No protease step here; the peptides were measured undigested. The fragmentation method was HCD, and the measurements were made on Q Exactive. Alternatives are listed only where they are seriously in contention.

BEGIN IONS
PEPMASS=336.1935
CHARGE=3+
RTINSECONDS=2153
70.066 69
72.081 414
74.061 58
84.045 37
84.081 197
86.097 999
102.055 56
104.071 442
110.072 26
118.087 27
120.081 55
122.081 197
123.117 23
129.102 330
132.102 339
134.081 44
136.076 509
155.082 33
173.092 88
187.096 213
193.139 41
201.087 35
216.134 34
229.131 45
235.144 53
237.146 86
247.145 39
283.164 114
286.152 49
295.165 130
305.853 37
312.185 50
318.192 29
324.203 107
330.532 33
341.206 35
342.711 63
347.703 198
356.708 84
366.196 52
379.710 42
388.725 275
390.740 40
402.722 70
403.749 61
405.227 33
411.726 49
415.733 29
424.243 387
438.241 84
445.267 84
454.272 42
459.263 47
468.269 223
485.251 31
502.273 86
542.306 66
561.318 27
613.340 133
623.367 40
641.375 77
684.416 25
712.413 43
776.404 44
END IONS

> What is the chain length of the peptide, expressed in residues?
Peptide length = 9 residues.

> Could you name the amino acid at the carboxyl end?
The residue is leucine or isoleucine (L/I).

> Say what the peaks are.
132.102 = y1 | 295.165 = y2 | 403.749 = y7^2 | 468.269 = y8^2 | 201.087 = b2 | 485.251 = b5 | 613.340 = b6 | 712.413 = b7 | 356.708 = b7^2 | 438.241 = b8^2 | 459.263 = y8-18^2 | 347.703 = b7-18^2 | 173.092 = a2 | 684.416 = a7 | 286.152 = internal ER | 72.081 = immonium V | 84.045 = immonium E-18 | 84.081 = immonium K-17 | 86.097 = immonium L/I | 102.055 = immonium E | 136.076 = immonium Y

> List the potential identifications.
AERGAKVYL 99%